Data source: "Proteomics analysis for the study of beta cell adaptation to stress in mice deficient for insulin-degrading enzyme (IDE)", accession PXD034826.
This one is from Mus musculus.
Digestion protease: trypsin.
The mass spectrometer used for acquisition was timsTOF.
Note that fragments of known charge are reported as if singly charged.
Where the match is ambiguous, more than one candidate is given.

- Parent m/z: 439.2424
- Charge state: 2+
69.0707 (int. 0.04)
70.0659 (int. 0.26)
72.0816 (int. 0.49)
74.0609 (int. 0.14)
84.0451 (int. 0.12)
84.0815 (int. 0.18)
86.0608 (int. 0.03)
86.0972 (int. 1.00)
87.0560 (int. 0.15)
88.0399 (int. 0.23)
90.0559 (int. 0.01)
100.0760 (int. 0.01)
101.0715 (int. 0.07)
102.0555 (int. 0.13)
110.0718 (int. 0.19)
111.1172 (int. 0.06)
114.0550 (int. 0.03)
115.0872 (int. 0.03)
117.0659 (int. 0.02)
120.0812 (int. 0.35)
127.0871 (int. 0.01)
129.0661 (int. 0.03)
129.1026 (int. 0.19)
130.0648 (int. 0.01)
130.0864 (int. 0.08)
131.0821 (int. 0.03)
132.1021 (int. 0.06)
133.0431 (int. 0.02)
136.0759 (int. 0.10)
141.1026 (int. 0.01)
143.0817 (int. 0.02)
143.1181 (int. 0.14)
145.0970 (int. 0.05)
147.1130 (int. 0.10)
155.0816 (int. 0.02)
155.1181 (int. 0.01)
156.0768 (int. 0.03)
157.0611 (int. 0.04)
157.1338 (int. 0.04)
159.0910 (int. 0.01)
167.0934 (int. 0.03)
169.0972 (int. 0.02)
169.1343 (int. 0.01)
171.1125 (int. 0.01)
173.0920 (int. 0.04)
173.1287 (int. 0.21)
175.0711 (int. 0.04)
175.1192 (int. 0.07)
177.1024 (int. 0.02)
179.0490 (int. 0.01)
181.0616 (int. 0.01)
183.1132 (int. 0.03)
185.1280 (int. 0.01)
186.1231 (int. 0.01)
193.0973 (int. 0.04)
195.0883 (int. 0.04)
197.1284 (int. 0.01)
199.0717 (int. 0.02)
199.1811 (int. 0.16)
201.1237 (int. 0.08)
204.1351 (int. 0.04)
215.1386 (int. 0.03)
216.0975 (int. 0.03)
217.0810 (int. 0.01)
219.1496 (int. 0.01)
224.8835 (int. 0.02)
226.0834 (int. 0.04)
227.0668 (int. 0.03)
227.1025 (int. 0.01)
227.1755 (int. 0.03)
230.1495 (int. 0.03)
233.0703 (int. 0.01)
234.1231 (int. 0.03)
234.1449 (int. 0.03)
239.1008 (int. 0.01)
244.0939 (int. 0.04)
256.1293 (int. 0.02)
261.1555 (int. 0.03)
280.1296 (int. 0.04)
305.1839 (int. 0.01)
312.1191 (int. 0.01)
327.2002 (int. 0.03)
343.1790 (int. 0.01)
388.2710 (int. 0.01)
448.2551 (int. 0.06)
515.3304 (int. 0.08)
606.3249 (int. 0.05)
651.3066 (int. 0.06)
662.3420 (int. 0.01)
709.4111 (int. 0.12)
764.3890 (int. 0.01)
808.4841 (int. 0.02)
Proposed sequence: none found